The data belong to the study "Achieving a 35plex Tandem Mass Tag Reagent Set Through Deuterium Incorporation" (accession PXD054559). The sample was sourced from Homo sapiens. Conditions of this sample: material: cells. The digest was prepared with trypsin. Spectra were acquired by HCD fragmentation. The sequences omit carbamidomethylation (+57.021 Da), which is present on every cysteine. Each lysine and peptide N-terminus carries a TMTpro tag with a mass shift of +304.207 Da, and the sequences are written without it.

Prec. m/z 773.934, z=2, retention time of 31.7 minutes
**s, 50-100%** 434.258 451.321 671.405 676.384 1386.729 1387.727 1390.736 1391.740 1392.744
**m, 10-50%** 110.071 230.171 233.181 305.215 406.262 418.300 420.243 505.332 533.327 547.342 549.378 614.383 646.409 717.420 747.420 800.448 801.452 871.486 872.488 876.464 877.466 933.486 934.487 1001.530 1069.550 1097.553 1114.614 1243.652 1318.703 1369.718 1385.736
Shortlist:
1. ELEAEGYK | confident
Theoretical neutral mass: 1545.8536 Da; Cleavages seen: 7 of 7; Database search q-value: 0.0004; Organism: Homo sapiens; Precursor neutral mass: 1545.853 Da
Matched peaks: whole tag (305.215) | a1 (406.262) | b1 (434.258) | y1 (451.321) | b2 (547.342) | y2 (614.383) | y3 (671.405) | b3 (676.384) | b4 (747.420) | y4 (800.448) | y5 (871.486) | b5 (876.464) | b6 (933.486)